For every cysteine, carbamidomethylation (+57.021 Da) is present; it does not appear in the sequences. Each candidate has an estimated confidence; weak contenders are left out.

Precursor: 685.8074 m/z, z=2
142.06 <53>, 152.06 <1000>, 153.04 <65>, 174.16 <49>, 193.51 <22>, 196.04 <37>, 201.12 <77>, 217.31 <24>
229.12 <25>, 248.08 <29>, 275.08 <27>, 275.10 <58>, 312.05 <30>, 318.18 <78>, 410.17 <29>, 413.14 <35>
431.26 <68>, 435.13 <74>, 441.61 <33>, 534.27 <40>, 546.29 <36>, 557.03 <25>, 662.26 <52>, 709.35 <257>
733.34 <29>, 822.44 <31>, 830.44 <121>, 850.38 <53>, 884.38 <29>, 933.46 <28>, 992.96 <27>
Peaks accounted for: y3 at 318.18, y4 at 431.26, y5 at 546.29, y6 at 709.35, y7 at 822.44, b2 at 275.10, b3 at 435.13, b5 at 662.26
Candidate sequences:
#1 [Gln->pyro-Glu]-QYCNIYDIGNK, probability 0.99
Calculated monoisotopic mass: 1369.5973 Da
Bond coverage: 7 of 10
Protein: Aspartic protease 6 (asp-6, O01530)

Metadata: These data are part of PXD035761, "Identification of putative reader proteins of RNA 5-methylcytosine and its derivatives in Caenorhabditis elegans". The sample derives from Caenorhabditis elegans. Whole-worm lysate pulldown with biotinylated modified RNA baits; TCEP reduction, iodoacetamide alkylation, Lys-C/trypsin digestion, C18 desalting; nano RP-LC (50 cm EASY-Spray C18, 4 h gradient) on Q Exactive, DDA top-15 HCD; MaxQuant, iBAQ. Experimental condition: material: whole worm lysate, RNA bait pulldown; time: gravid adult; medium: NGM plates with E. coli HB101. Enzyme used for proteolysis: trypsin. MS instrument: Q Exactive. Fragment m/z values are singly charged equivalents where a charge could be assigned, and as recorded otherwise.